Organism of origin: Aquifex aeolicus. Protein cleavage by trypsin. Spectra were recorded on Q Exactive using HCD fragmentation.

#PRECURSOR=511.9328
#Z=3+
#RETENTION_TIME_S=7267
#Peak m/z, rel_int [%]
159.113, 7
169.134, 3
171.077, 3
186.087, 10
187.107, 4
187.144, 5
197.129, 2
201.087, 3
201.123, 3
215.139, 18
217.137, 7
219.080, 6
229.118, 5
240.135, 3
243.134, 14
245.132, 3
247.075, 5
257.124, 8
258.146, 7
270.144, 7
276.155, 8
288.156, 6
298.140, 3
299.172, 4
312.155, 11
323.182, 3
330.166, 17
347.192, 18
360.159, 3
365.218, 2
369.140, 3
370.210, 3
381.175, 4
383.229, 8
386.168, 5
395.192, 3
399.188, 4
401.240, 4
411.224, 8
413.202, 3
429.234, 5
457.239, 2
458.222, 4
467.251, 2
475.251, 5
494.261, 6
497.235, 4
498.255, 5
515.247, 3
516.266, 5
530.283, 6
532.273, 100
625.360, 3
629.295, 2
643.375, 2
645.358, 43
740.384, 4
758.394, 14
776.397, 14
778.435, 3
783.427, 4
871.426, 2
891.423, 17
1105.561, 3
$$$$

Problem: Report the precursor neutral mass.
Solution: The calculation (m/z − 1.00728) × 3 returns 1532.777 Da.

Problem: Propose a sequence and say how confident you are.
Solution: LESVTLDMLGQAEK (firm, 99%)

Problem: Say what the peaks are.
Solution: y5 at 532.273, y6 at 645.358, y3 at 347.192, a2 at 215.139, b3 at 330.166, y8 at 891.423, b7 at 758.394, y7 at 776.397, b2 at 243.134, b3-H2O at 312.155, internal-GQ at 186.087, y2 at 276.155, internal-GQA at 257.124, b4-H2O at 411.224, internal-SV-CO at 159.113, internal-ML-CO at 217.137, internal-SVT-H2O at 270.144, y2-H2O at 258.146, internal-DM-CO at 219.080, b5 at 530.283, internal-SVT at 288.156, b4 at 429.234, y4 at 475.251, internal-GQAE at 386.168, internal-DM at 247.075, internal-LD at 229.118, b7-H2O at 740.384, internal-SV at 187.107, a4 at 401.240, y4-NH3 at 458.222, internal-LGQ at 299.172, b6-H2O at 625.360, internal-VT at 201.123, internal-AE at 201.087, y5-NH3 at 515.247, internal-LGQA at 370.210, y10 at 1105.561, internal-ML at 245.132, y6++ at 323.182, internal-LDM at 360.159, y4-H2O at 457.239, b8-H2O at 871.426

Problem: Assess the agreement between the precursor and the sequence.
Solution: Theory gives m/z 511.9325; the error is then +0.6 ppm.

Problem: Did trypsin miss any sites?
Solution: No, none.